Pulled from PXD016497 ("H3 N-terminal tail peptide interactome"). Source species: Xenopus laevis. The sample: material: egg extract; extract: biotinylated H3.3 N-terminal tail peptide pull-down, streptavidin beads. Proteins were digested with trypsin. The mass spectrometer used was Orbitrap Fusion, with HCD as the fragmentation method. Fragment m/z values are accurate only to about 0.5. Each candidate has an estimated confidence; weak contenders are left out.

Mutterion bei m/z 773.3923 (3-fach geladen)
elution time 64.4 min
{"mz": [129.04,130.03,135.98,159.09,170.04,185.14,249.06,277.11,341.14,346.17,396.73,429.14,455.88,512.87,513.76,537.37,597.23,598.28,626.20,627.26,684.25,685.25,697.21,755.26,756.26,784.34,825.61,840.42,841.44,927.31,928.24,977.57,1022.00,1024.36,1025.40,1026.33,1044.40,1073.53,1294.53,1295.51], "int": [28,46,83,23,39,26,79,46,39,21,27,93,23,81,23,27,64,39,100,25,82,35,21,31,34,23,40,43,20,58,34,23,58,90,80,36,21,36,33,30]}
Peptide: YLSFSAPDKDGLPSGVSPAPNAK
Match confidence: fairly high
PTMs: none; Elemental formula: C104H160N26O34; Source protein: non-specific serine/threonine protein kinase (pak2.L, A0A1L8GBH3); Taxon: Xenopus laevis
Peak assignments:
| m/z | ion |
|---|---|
| 129.04 | y1-H2O+ |
| 135.98 | immonium Y |
| 249.06 | a2+ |
| 277.11 | b2+ |
| 346.17 | b3-H2O+ |
| 429.14 | y4+ |
| 512.87 | y11++ |
| 597.23 | y6+ |
| 684.25 | y7+ |
| 685.25 | y7+ M+1 |
| 825.61 | y17++ |
| 840.42 | y9+ |
| 841.44 | y9+ M+1 |
| 927.31 | y10+ |
| 928.24 | y10+ M+1 |
| 1022.00 | y21++ |
| 1024.36 | y11+ |
| 1294.53 | b12+ |
| 1295.51 | b12+ M+1 |